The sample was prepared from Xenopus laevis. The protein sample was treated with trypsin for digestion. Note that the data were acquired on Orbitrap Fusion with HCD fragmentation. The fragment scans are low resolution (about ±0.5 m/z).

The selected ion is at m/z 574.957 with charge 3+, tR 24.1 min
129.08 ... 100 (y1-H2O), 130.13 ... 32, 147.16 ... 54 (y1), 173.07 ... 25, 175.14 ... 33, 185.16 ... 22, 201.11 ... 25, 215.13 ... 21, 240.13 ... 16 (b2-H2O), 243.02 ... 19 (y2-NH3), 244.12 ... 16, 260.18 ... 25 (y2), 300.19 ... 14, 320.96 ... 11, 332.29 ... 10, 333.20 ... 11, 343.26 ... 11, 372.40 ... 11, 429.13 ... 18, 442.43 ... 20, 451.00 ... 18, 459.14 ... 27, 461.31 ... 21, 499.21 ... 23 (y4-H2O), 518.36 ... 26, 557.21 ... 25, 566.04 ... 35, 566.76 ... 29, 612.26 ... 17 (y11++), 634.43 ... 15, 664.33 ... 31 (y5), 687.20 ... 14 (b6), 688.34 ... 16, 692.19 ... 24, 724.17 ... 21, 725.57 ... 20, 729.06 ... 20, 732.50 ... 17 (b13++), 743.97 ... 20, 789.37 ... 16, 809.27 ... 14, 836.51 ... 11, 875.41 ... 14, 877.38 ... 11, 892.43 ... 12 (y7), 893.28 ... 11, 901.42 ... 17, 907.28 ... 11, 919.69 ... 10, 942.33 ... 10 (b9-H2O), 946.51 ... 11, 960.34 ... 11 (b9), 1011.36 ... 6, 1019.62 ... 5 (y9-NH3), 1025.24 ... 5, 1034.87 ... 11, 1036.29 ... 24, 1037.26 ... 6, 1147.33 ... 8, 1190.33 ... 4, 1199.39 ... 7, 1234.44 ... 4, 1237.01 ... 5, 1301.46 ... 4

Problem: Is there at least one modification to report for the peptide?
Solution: No, there is none to report.

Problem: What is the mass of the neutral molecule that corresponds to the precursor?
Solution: By the relation M = (m/z − 1.00728) × 3, M is 1721.849 Da.

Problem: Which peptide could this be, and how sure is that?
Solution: KEQDGEGSEVFKELK 0.99